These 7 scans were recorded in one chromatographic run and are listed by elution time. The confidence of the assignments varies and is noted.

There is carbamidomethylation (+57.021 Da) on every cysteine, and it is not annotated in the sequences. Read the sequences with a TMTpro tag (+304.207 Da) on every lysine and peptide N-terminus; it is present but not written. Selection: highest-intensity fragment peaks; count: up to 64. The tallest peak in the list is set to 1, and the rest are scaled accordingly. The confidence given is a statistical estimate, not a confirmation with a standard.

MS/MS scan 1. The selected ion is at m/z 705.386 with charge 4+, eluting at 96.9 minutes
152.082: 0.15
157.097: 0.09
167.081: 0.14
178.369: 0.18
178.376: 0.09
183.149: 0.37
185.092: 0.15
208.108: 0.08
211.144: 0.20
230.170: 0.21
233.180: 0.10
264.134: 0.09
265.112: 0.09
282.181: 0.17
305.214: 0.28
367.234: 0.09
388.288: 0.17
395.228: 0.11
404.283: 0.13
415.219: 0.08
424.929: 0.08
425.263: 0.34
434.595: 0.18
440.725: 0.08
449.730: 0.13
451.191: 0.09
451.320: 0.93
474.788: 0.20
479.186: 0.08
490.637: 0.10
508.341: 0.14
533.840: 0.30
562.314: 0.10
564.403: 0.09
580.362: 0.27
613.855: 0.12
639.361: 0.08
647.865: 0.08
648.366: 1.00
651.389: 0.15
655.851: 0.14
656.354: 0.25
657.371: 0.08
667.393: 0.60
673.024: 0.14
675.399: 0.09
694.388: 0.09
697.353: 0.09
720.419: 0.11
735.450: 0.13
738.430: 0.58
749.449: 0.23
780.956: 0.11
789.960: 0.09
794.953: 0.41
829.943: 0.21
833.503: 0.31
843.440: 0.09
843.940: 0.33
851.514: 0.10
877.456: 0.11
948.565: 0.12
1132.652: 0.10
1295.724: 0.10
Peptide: VETKCS[+79.9663]PPVPSPLASEK
Estimated probability: 0.99
Competing matches: -
Peaks accounted for: 451.320 [y(1)]; 580.362 [y(2)]; 667.393 [y(3)]; 738.430 [y(4)]; 851.514 [y(5)]; 948.565 [y(6)]; 474.788 [y(6)(2+)]; 1132.652 [y(8)]; 404.283 [b(1)]; 533.840 [b(4)(2+)]; 613.855 [b(5)(2+)]; 697.353 [b(6)(2+)]; 843.940 [b(9)(2+)]; 720.419 [y(4)-H2O]; 833.503 [y(5)-H2O]; 1295.724 [b(6)-H3PO4]; 648.366 [b(6)-H3PO4(2+)]; 794.953 [b(9)-H3PO4(2+)]; 157.097 [internal-PS-CO]; 167.081 [internal-PS-H2O]; 183.149 [internal-PL-CO]; 185.092 [internal-PS]; 211.144 [internal-PL]; 282.181 [internal-PLA]; 395.228 [internal-PSPL]; 694.388 [internal-TKC]; 305.214 [intact tag]

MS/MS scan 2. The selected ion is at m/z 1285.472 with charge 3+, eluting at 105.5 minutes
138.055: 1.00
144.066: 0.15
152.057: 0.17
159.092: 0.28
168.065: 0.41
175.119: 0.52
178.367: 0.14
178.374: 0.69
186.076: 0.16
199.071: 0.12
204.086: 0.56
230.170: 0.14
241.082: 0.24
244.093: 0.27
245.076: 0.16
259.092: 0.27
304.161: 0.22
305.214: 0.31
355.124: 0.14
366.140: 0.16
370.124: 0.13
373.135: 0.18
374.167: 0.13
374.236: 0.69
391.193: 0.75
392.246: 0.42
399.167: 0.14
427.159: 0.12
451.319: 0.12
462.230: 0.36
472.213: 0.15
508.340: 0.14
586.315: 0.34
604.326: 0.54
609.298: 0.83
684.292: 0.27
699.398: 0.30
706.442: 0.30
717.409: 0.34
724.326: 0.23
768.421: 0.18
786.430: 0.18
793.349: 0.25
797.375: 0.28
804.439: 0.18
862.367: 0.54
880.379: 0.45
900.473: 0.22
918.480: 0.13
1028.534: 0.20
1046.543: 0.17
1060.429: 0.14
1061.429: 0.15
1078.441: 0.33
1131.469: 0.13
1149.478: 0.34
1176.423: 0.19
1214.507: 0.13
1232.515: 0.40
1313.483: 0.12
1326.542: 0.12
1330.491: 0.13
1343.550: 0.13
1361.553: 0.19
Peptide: SPDLSNQNS[+79.9663]DQANEEWET[+79.9663]AS[+79.9663]ESS[+79.9663]DFASER
Estimated probability: 0.80
Competing matches: SPDLSNQNS[+79.9663]DQANEEWET[+79.9663]AS[+79.9663]ES[+79.9663]SDFASER (confidence 0.05)
The doubt is over which residue is modified.
Peaks accounted for under the best match: 175.119 [y(1)]; 304.161 [y(2)]; 391.193 [y(3)]; 462.230 [y(4)]; 609.298 [y(5)]; 724.326 [y(6)]; 392.246 [b(1)]; 604.326 [b(3)]; 717.409 [b(4)]; 804.439 [b(5)]; 918.480 [b(6)]; 1046.543 [b(7)]; 374.167 [y(3)-NH3]; 793.349 [y(7)-H3PO4]; 880.379 [y(8)-H3PO4]; 1176.423 [y(10)-H3PO4]; 586.315 [b(3)-H2O]; 699.398 [b(4)-H2O]; 786.430 [b(5)-H2O]; 900.473 [b(6)-H2O]; 1028.534 [b(7)-H2O]; 241.082 [internal-EE-H2O]; 244.093 [internal-DQ]; 259.092 [internal-EE]; 355.124 [internal-NEE-H2O]; 373.135 [internal-NEE]; 159.092 [imm. W]; 305.214 [intact tag]

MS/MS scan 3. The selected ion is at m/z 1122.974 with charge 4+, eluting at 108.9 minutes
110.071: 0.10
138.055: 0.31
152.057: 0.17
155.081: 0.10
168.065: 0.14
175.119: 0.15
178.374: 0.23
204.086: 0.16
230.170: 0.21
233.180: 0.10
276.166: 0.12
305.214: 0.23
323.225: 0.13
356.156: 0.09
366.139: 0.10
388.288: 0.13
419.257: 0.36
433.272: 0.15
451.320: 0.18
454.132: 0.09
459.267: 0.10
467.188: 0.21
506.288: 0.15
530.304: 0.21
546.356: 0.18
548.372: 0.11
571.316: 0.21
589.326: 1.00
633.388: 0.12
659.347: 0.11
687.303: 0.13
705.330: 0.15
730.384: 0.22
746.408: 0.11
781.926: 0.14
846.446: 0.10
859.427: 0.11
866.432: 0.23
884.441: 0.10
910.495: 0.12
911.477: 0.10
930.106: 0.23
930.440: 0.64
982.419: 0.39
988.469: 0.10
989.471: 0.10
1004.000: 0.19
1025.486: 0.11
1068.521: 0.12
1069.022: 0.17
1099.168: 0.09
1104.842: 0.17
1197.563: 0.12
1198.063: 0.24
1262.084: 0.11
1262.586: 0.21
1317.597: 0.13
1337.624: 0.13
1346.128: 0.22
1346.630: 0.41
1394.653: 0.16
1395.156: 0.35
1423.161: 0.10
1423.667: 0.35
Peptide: NST[+79.9663]PS[+79.9663]EPDS[+79.9663]GQGPPAEEEEGEEEAAKEEAEAQGVR
Estimated probability: 0.98
Competing matches: -
Peaks accounted for: 175.119 [y(1)]; 459.267 [y(4)]; 530.304 [y(5)]; 659.347 [y(6)]; 730.384 [y(7)]; 859.427 [y(8)]; 988.469 [y(9)]; 746.408 [y(11)(2+)]; 781.926 [y(12)(2+)]; 846.446 [y(13)(2+)]; 1004.000 [y(16)(2+)]; 1068.521 [y(17)(2+)]; 1197.563 [y(19)(2+)]; 1262.084 [y(20)(2+)]; 1346.128 [y(22)(2+)]; 1394.653 [y(23)(2+)]; 930.106 [y(23)(3+)]; 1423.161 [y(24)(2+)]; 419.257 [b(1)]; 506.288 [b(2)]; 687.303 [b(3)]; 1337.624 [y(22)-NH3(2+)]; 589.326 [b(3)-H3PO4]; 982.419 [b(6)-H3PO4]; 633.388 [internal-AKE]; 305.214 [intact tag]; 930.440 [y(23)(3+) M+1]; 989.471 [y(9) M+1]; 1069.022 [y(17)(2+) M+1]; 1198.063 [y(19)(2+) M+1]; 1262.586 [y(20)(2+) M+1]; 1346.630 [y(22)(2+) M+1]; 1395.156 [y(23)(2+) M+1]

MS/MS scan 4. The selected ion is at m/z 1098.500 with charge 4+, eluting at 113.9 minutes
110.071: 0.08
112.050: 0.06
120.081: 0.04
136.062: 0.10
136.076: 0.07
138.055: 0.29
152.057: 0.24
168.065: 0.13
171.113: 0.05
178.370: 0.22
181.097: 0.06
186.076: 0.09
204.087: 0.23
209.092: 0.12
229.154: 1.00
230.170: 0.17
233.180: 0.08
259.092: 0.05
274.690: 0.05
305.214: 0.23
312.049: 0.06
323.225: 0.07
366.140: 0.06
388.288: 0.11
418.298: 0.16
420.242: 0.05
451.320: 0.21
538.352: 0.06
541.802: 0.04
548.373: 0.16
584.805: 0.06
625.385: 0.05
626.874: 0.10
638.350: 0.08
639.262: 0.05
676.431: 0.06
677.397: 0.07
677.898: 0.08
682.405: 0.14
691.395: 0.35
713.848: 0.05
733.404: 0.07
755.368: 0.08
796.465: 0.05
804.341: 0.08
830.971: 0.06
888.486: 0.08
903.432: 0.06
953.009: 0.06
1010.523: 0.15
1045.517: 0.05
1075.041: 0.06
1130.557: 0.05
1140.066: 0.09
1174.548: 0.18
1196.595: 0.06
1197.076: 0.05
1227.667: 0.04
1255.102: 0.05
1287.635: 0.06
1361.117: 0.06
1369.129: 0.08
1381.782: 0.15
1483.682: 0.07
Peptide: LQQENNHQ[+0.9840]ET[+79.9663]YPLSVSPVENNHCLPSSPWQESTR
Estimated probability: 0.20
Competing matches: LQQENN[+0.9840]HQET[+79.9663]YPLSVSPVENNHCLPSSPWQESTR (confidence 0.10); LQQEN[+0.9840]NHQET[+79.9663]YPLSVSPVENNHCLPSSPWQESTR (confidence 0.10)
Peaks accounted for under the best match: 903.432 [y(7)]; 1174.548 [y(10)]; 1287.635 [y(11)]; 418.298 [b(1)]; 584.805 [b(7)(2+)]; 713.848 [b(9)(2+)]; 755.368 [b(10)-H3PO4(2+)]; 110.071 [imm. H]; 136.076 [imm. Y]; 305.214 [intact tag]

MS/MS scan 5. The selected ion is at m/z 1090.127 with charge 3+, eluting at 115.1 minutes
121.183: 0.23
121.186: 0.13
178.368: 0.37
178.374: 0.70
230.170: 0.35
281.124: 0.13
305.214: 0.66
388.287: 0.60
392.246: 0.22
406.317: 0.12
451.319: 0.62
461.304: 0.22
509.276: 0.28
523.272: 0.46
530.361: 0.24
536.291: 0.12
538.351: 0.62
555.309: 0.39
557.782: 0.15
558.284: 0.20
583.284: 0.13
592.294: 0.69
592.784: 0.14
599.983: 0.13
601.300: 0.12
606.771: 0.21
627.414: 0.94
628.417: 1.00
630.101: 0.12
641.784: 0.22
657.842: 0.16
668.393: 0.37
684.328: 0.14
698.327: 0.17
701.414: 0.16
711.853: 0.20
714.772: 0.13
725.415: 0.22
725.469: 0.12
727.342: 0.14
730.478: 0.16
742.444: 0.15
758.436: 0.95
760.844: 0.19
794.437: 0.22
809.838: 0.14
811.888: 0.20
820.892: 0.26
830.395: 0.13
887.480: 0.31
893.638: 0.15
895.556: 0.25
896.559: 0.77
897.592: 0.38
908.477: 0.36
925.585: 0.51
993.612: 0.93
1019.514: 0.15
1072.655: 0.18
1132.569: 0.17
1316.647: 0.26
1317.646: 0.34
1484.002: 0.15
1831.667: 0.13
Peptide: SYIGS[+79.9663]NHS[+79.9663]SLGSMS[+79.9663]PSNMEGYSK
Estimated probability: 0.60
Competing matches: SYIGS[+79.9663]NHS[+79.9663]SLGS[+79.9663]MSPSNMEGYSK (confidence 0.15); SYIGS[+79.9663]NHS[+79.9663]S[+79.9663]LGSMSPSNMEGYSK (confidence 0.10)
The doubt is over which residue is modified.
Peaks accounted for under the best match: 451.319 [y(1)]; 538.351 [y(2)]; 701.414 [y(3)]; 758.436 [y(4)]; 887.480 [y(5)]; 1132.569 [y(7)]; 1316.647 [y(9)]; 392.246 [b(1)]; 555.309 [b(2)]; 668.393 [b(3)]; 725.415 [b(4)]; 557.782 [y(7)-H2O(2+)]; 601.300 [y(8)-H2O(2+)]; 794.437 [b(5)-H3PO4]; 908.477 [b(6)-H3PO4]; 523.272 [b(7)-H3PO4(2+)]; 606.771 [b(8)-H3PO4(2+)]; 305.214 [intact tag]; 558.284 [y(7)-H2O(2+) M+1]; 1317.646 [y(9) M+1]

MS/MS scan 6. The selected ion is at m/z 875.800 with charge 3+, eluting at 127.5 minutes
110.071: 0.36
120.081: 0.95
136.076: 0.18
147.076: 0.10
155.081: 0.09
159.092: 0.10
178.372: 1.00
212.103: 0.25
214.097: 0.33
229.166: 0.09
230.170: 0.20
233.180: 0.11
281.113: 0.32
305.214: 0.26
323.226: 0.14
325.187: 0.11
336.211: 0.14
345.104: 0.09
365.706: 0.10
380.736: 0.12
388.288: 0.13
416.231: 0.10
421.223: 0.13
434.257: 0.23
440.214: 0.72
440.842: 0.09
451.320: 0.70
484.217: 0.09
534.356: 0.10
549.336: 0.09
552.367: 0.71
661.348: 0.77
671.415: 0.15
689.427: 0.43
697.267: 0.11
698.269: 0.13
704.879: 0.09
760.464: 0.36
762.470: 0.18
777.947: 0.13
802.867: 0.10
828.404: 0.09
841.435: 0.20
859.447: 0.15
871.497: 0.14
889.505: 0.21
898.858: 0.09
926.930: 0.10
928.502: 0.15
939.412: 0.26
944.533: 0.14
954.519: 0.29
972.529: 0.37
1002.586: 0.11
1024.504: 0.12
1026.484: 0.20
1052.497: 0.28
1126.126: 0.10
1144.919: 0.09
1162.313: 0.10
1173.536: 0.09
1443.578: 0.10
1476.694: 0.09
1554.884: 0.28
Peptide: ESAS[+79.9663]PTIPNLDLLEAHTK via the M+1 peak
Estimated probability: 0.85
Competing matches: ES[+79.9663]ASPTIPNLDLLEAHTK via the M+1 peak (confidence 0.15)
The doubt is over which residue is modified.
Peaks accounted for under the best match: 451.320 [y(1)]; 552.367 [y(2)]; 689.427 [y(3)]; 760.464 [y(4)]; 380.736 [y(4)(2+)]; 889.505 [y(5)]; 1002.586 [y(6)]; 1554.884 [y(11)]; 777.947 [y(11)(2+)]; 434.257 [b(1)]; 534.356 [y(2)-H2O]; 671.415 [y(3)-H2O]; 336.211 [y(3)-H2O(2+)]; 871.497 [y(5)-H2O]; 549.336 [y(7)-H2O(2+)]; 661.348 [b(4)-H3PO4]; 859.447 [b(6)-H3PO4]; 939.412 [b(6)-H2O]; 972.529 [b(7)-H3PO4]; 1052.497 [b(7)-H2O]; 212.103 [internal-PN]; 325.187 [internal-IPN]; 440.214 [internal-PNLD]; 110.071 [imm. H]; 305.214 [intact tag]

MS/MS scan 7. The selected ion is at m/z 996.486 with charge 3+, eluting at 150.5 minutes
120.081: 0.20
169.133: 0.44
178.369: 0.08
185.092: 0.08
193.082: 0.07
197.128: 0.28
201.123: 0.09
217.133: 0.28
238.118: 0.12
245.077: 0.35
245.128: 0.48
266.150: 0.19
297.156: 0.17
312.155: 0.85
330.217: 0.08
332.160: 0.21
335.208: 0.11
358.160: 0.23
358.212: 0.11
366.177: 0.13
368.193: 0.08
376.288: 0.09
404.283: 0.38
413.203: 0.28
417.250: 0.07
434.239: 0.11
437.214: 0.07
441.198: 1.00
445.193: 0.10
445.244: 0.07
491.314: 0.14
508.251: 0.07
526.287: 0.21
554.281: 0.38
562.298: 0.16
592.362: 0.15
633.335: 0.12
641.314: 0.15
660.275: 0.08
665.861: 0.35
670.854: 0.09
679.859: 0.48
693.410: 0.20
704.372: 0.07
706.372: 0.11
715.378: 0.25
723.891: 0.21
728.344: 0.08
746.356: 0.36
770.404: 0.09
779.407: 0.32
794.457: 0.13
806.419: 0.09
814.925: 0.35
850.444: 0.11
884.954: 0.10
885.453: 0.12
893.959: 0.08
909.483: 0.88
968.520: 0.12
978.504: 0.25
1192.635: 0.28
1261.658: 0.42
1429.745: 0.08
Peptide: VSTTTDSPVS[+79.9663]PAQAASPFIPVDELSS
Estimated probability: 0.90
Competing matches: -
Peaks accounted for: 193.082 [y(2)]; 746.356 [y(7)]; 404.283 [b(1)]; 491.314 [b(2)]; 592.362 [b(3)]; 693.410 [b(4)]; 794.457 [b(5)]; 909.483 [b(6)]; 1192.635 [b(9)]; 728.344 [y(7)-H2O]; 978.504 [b(7)-H2O]; 1261.658 [b(10)-H3PO4]; 1429.745 [b(12)-H3PO4]; 376.288 [a(1)]; 297.156 [internal-PAQ]; 312.155 [internal-PVD]; 332.160 [internal-SPF]; 358.160 [internal-DEL]; 358.212 [internal-PFI]; 368.193 [internal-PAQA]; 441.198 [internal-PVDE]; 445.193 [internal-DELS]; 445.244 [internal-SPFI]; 554.281 [internal-PVDEL]; 641.314 [internal-PVDELS]; 660.275 [internal-PVS[+79.9663]PAQ]; 120.081 [imm. F]

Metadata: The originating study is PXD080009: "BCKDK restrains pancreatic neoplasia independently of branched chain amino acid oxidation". The sample material stems from Mus musculus. Mouse pancreas tissue from a KRAS G12D PanIN model was analysed to study the role of BCKDK and BCKDH complex loss in pancreatic neoplasia. Phosphopeptides were enriched and quantified with TMT 16-plex labelling. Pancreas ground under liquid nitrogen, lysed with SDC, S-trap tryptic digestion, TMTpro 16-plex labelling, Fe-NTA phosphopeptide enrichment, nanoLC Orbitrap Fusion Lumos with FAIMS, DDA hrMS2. Sample details: material: pancreas tissue; extract: phosphopeptide enrichment (Fe-NTA). Digestion protease: trypsin. Acquisition: HCD on Orbitrap Fusion Lumos.